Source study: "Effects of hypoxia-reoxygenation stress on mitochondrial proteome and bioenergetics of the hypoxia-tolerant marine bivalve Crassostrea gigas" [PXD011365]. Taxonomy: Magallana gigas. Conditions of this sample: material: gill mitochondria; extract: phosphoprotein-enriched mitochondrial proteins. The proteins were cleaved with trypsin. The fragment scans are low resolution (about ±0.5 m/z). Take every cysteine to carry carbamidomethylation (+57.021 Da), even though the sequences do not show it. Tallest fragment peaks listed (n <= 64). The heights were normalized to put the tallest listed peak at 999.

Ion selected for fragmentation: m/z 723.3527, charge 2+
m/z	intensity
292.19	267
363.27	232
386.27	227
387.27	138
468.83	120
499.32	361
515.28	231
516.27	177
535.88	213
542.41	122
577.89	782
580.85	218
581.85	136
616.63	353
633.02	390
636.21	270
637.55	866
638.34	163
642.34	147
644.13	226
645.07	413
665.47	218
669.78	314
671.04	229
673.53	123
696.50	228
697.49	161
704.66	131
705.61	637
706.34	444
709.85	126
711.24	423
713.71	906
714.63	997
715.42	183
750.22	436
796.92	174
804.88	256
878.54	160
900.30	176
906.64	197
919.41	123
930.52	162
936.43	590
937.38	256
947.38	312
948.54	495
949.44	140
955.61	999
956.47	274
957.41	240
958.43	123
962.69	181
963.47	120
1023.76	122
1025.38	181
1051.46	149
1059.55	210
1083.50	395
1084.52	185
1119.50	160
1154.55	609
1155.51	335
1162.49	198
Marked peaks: y5 = 499.32, y6 +H = 636.21, y7 +N = 750.22, y8 +W = 936.43, y8²⁺ = 468.83, y9 +F = 1083.50, y9²⁺ = 542.41, y10 +A = 1154.55, y10²⁺ = 577.89, b2 +YQ = 292.19, b3 +A = 363.27, b7 = 947.38, y8-NH3 or a7 = 919.41, precursor-H2O²⁺ = 714.63, y8 13C = 937.38, y9 13C = 1084.52, y10 13C = 1155.51
Putative IDs: {"YQAFWNHPTGPK": "99%"}
Error: +1.4 ppm
Share of listed intensity explained: 33%
Bonds covered: 6 of 11
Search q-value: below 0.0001
Source protein: Mitochondrial pyruvate carrier (A0A8W8JEA2)
Position in protein: 20-31
Taxon: Magallana gigas
Precursor neutral mass: 1444.691 Da
Order not shown by the fragments: Y1-Q2, P8-K12